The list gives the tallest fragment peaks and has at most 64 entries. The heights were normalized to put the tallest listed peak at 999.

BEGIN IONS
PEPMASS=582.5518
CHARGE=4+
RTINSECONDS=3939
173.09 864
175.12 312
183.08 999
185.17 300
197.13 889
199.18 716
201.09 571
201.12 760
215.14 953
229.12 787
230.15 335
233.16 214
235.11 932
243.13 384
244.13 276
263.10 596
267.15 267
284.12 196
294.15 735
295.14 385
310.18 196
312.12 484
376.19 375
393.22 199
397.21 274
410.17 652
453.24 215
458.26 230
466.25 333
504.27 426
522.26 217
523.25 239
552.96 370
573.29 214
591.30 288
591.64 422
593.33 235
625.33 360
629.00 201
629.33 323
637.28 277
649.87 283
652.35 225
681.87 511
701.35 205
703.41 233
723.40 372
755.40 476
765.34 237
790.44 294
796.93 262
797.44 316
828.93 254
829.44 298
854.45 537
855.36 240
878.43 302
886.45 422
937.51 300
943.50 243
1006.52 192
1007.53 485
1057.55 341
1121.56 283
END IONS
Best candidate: EAEIIDFFLKDKLQDEVM(+15.99)K
Estimated probability: 99%
Other possibilities: n/a
Modifications: oxidation on M18 | Molecular formula: C105H167N23O34S | Theoretical neutral mass: 2326.1767 Da | Share of listed intensity explained: 55% | Bonds covered: 15 of 18 | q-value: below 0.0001 | Observed mass: 2326.178 Da
Annotated peaks: 173.09 (a2), 183.08 (b2-H2O), 201.09 (b2), 230.15 (y2-CH4SO), 294.15 (y2), 312.12 (b3-H2O), 376.19 (y3-NH3), 393.22 (y3), 410.17 (internal DFF), 458.26 (y4-CH4SO), 522.26 (y4), 523.25 (internal IDFF), 552.96 (y13^3+), 573.29 (y5-CH4SO), 591.30 (y14^3+), 591.64 (y14^3+ iso1), 593.33 (y10-CH4SO^2+), 625.33 (y10^2+), 629.00 (y15^3+), 629.33 (y15^3+ iso1), 637.28 (y5), 649.87 (y11-CH4SO^2+), 681.87 (y11^2+), 701.35 (y6-CH4SO), 723.40 (y12-CH4SO^2+), 755.40 (y12^2+), 765.34 (y6), 796.93 (y13-CH4SO^2+), 797.44 (y13-CH4SO^2+ iso1), 828.93 (y13^2+), 829.44 (y13^2+ iso1), 854.45 (y14-CH4SO^2+), 878.43 (y7), 886.45 (y14^2+), 1006.52 (y8), 1057.55 (y9-CH4SO), 1121.56 (y9)

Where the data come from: The sample was prepared from Phaeodactylum tricornutum. Recorded for this sample: material: cells. The protein sample was treated with trypsin for digestion. The measurements were made on Q Exactive Plus.